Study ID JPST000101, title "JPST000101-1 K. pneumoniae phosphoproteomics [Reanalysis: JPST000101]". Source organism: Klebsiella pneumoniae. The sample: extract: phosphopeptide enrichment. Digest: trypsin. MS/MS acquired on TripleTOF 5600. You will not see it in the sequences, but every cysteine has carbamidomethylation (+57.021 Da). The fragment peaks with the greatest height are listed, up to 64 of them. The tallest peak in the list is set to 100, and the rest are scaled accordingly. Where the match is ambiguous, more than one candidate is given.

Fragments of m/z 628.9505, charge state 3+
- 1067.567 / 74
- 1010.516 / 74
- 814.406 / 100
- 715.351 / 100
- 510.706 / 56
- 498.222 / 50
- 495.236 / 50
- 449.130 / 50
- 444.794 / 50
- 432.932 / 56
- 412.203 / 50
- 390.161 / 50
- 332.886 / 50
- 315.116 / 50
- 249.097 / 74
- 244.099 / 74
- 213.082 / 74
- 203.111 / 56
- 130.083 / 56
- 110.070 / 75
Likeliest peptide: GQEENEMGPVVSDTHQK - 90%
Mods: none
Precursor error: -1.2 ppm
Intensity explained: 33%
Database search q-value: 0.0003
Measured neutral mass: 1883.830 Da
Identified fragments: 715.351 = y6+ | 814.406 = y7+ +V | 1010.516 = y9+ +PV | 1067.567 = y10+ +G | 110.070 = imm H